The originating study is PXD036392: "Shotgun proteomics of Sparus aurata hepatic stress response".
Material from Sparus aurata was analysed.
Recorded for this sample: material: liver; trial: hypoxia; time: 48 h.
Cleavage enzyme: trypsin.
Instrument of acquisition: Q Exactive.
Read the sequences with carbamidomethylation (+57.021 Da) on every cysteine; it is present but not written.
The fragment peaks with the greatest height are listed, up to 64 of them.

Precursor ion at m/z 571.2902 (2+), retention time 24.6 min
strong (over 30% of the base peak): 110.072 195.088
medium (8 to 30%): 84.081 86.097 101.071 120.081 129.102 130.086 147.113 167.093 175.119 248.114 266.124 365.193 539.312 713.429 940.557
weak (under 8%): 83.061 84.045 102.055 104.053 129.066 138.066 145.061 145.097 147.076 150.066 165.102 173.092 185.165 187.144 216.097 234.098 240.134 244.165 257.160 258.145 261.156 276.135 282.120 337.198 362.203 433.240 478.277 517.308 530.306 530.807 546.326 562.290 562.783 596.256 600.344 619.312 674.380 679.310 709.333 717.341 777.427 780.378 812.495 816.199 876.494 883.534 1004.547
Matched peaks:
y_1 +K: 147.11
y_3 +SQ: 362.20
y_4 +A: 433.24
y_5 +L: 546.33
y_6 +Q: 674.38
b_2 +HG: 195.09
b_3 +S: 282.12
b_5 +WQ: 596.26
b_7 +LA: 780.38
y_1-H2O: 129.10
y_1-NH3: 130.09
y_2-H2O: 257.16
y_2-NH3: 258.15
a_2: 167.09
parent-H2O 2+: 562.29
parent-NH3 2+: 562.78
int. GS: 145.06
int. SQ: 216.10
immonium Q-NH3: 84.05
immonium K-NH3: 84.08
immonium L/I: 86.10
immonium Q: 101.07
immonium H: 110.07
Sequence: HGSWQLASQK
Posterior probability: 0.99
Modifications: none | Formula: C50H76N16O15 | Share of listed intensity explained: 55% | Cleavages seen: 7 of 9 | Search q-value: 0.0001 | Source protein: Ribosome binding protein 1b (LOC115581698, A0A671V3Q8) | Residues: 254-263
Another precursor seems to contribute: HGAVIM[Oxidation]TGIAR, charge 2, m/z 571.31; its peaks: y_1 175.12, b_3 266.12, b_4 365.19, b_5 478.28, y_5 517.31, y_7 777.43, y_8 876.49